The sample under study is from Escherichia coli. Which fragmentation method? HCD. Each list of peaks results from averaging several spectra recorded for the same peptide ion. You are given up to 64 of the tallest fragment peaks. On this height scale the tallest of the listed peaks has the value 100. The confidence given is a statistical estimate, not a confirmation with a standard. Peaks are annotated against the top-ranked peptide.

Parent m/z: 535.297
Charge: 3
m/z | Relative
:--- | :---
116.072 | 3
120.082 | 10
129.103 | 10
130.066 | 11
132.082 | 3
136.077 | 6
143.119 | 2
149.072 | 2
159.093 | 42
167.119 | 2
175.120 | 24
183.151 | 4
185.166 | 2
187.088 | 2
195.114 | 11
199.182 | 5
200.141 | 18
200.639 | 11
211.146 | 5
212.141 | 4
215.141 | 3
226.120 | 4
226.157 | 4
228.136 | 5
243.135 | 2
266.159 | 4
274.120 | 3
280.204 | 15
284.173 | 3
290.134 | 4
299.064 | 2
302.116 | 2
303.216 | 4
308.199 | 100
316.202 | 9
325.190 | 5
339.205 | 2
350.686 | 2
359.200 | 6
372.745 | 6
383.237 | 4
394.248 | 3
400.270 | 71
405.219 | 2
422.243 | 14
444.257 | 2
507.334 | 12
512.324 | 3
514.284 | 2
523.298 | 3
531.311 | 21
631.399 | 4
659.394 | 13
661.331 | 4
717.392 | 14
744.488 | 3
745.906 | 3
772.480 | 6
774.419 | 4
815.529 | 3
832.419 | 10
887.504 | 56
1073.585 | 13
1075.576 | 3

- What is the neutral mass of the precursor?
  Computed: 1602.869 Da. Method: (m/z − 1.00728) × 3.

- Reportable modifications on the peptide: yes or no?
  No.

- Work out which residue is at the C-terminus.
  Arginine, R.

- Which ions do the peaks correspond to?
  175.120: y1, 303.216: y2, 400.270: y3, 200.639: y3^2+, 531.311: y4, 266.159: y4^2+, 717.392: y5, 359.200: y5^2+, 832.419: y6, 745.906: y11^2+, 512.324: b4, 659.394: b5, 772.480: b6, 887.504: b7, 444.257: b7^2+, 1073.585: b8, 514.284: y4-17, 350.686: y5-17^2+, 199.182: a2, 631.399: a5, 744.488: a6, 226.157: PK internal, 274.120: DW-28 internal, 302.116: DW internal, 120.082: F immonium, 159.093: W immonium

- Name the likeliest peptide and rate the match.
  * LLREFLDWMPKR: 0.99

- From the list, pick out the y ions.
  y1, y2, y3, y4, y5, y6 and y11.

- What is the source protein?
  NADH-quinone oxidoreductase subunit C/D (nuoC, P33599), residues 375 to 386.

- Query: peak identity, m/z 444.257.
  m/z 444.257 is labelled b7^2+, which refers to the first 7 residues (LLREFLD), charge 2+.